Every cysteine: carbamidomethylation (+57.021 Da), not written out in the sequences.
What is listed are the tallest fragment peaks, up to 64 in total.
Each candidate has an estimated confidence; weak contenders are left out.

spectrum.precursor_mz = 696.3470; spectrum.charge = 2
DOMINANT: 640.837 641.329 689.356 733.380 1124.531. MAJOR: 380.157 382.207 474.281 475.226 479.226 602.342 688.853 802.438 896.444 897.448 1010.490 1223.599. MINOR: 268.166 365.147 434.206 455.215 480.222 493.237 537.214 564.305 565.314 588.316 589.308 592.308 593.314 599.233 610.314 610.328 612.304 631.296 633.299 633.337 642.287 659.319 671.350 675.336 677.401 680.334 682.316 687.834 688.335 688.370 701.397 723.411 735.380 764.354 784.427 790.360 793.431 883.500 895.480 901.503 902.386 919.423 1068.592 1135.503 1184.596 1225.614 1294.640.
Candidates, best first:
1. PAVNNYMQWLR (very likely, 95%)
2. PAVNNYMQWIR (long shot, 5%)
The sequence fits with Ile and with Leu.
Matched intensity: 41%; Bonds covered: 8 of 10; Precursor neutral mass: 1390.679 Da
Peak labels for the leading candidate: [(474.281, "y3"), (602.342, "y4"), (733.380, "y5"), (896.444, "y6"), (1010.490, "y7"), (1124.531, "y8"), (1223.599, "y9"), (612.304, "y9++"), (1294.640, "y10"), (268.166, "b3"), (382.207, "b4"), (659.319, "b6"), (790.360, "b7"), (479.226, "b5-NH3"), (642.287, "b6-NH3"), (687.834, "prec-NH3++"), (537.214, "int(NYMQ)"), (688.335, "prec-NH3++ isotope"), (897.448, "y6 isotope")]

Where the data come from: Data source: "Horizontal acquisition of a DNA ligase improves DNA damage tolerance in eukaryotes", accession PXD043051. Derived from Adineta vaga. Sample conditions: material: whole animal soluble protein extract. Protein cleavage by trypsin. For these measurements the instrument was timsTOF Pro.